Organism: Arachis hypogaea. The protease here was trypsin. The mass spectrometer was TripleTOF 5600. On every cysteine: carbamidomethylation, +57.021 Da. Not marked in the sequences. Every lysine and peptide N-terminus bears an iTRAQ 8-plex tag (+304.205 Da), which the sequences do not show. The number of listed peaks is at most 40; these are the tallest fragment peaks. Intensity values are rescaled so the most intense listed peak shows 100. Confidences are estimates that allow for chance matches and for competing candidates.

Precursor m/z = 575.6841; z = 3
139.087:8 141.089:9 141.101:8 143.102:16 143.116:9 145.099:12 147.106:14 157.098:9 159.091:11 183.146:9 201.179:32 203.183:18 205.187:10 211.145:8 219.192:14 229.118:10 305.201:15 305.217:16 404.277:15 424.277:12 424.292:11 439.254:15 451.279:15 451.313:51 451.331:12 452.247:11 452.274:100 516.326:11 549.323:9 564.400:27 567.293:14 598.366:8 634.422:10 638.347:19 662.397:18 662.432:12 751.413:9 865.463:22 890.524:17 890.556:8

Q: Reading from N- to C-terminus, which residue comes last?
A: Lysine, written K.

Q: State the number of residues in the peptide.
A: It contains 10 residues.

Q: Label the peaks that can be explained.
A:
424.292: a1
439.254: internal PIID
451.313: y1
452.274: b1
549.323: b2
564.400: y2
634.422: a3
662.432: b3
890.524: b5

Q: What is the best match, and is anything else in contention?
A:
1. FPIIDLGTIK: 0.99

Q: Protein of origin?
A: Flavin-containing monooxygenase (Ahy_B06g080483, A0A444YI16), residues 266 to 275 (other genes whose proteins hold it: 1).